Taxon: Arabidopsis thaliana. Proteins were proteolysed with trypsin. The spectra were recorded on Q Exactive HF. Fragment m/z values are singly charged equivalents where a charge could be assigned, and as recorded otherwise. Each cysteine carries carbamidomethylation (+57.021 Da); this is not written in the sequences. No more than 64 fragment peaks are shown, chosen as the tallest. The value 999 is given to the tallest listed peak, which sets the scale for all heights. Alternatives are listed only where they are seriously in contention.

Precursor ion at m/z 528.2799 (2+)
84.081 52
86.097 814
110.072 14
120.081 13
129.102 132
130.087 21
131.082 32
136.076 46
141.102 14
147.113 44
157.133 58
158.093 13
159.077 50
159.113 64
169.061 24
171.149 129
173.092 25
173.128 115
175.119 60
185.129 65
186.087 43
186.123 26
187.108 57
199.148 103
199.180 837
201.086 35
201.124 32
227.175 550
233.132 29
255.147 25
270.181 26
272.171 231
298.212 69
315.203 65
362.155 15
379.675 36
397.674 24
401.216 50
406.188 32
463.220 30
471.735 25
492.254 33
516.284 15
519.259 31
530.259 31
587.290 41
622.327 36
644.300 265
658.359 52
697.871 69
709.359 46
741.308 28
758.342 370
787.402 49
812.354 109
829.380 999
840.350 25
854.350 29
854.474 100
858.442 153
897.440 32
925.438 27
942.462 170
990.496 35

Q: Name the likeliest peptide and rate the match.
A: ILANGGEEPR
Chance of being right: 0.99

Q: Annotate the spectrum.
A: Imm-L/I 86.097; internal-LA-CO 157.133; y1-NH3 158.093; y1 175.119; internal-LA 185.129; internal-AN 186.087; a2 199.180; b2 227.175; y2-NH3 255.147; y2 272.171; b3 298.212; y7++ 379.675; y3 401.216; y8-H2O++ 406.188; y9-NH3++ 463.220; y9++ 471.735; y4 530.259; y6 644.300; y7 758.342; y8-NH3 812.354; y8 829.380; y9-NH3 925.438; y9 942.462

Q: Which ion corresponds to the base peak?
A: Peak m/z 829.380 -> y8: the last 8 residues (ANGGEEPR), charge 1+.

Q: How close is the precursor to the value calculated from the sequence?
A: The calculated value is m/z 528.2776, and the resulting error is +4.3 ppm.

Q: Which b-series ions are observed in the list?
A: b2 and b3.